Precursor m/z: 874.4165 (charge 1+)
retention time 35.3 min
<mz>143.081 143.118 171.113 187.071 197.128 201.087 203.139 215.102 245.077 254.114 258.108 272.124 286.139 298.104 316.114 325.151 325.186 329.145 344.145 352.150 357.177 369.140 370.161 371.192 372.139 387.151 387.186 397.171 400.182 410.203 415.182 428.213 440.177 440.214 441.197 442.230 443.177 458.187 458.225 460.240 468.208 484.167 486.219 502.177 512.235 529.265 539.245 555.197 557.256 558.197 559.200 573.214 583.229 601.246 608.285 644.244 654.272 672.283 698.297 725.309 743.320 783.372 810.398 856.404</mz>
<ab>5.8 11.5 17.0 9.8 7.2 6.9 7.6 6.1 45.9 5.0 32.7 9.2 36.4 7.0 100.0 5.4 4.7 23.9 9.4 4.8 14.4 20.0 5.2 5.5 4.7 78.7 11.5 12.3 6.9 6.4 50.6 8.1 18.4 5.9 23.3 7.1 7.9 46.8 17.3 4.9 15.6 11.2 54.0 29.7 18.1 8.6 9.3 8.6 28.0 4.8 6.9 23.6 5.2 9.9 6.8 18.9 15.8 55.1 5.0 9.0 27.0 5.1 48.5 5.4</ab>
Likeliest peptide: AVDEAADAL
Reliability: very strong
Runners-up: none
Elemental formula: C36H59N9O16
Calculated mass: 873.4080 Da
Precursor mass error: +1.4 ppm
Intensity explained: 59%
Cleavages seen: 7 of 8
Order not shown by the fragments: A1-V2
Explained peaks: y2 (203.14), y5 (460.24), b2 (171.11), b3 (286.14), b4 (415.18), b5 (486.22), b6 (557.26), b7 (672.28), b8 (743.32), y4-H2O (371.19), y5-H2O (442.23), b4-H2O (397.17), b5-H2O (468.21), b6-H2O (539.25), b7-H2O (654.27), b8-H2O (725.31), a2 (143.12), a4 (387.19), a5 (458.23), a6 (529.27), precursor-H2O (856.40), internal-EAA-H2O (254.11), internal-AAD (258.11), internal-EAA (272.12), internal-DEA-H2O (298.10), internal-DEA (316.11), internal-AADA (329.15), internal-VDE (344.15), internal-DEAA (387.15)

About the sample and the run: The sample analysed here came from Homo sapiens. W6/32 immunoprecipitation of MHC class I from CHAPS lysates, TFA elution, split onto C18 Sep-Pak with 5/20/35/50% ACN or sequential elution, C18 desalting; nanoLC (EASY-nLC 1200, C18-AQ, 44 min) on Orbitrap Exploris 480 / Q Exactive, DDA. Sample conditions: strain: LP-1; material: cell line MHC class I immunopeptides; extract: 50% acetonitrile C18 elution. Data were acquired on peptides that had not been treated with a protease. The data were collected using HCD fragmentation.